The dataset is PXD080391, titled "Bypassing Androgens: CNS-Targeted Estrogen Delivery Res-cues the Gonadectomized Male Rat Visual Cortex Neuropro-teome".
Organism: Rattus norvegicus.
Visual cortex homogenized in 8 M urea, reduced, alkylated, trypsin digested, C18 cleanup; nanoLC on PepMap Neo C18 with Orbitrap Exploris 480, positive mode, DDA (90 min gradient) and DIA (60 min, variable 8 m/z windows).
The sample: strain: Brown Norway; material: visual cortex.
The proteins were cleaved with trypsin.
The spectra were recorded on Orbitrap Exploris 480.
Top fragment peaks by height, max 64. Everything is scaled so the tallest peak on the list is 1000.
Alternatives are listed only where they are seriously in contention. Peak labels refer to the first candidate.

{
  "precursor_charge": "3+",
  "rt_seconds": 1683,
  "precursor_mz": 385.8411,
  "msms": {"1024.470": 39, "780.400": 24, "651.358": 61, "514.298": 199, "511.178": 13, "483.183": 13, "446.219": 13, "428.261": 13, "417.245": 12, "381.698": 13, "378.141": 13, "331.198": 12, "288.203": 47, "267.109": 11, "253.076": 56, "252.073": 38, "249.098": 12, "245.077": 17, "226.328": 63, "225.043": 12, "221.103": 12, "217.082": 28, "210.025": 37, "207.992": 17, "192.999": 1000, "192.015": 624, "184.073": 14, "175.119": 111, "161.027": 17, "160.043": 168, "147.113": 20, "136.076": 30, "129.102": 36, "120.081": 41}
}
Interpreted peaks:
175.12 y1 +R
288.20 y2 +L
417.25 y3 +E
514.30 y4 +P
651.36 y5 +H
780.40 y6 +E
1024.47 y8 +DE
381.70 y6-H2O 2+
446.22 y7-H2O 2+
First choice: MDEEHPELR (99%)
Elemental formula: C47H74N14O18S; Calculated monoisotopic mass: 1154.5026 Da; Intensity explained: 18%; Organism: Rattus norvegicus; Observed mass: 1154.501 Da; Residues the ladder does not order: D2-E3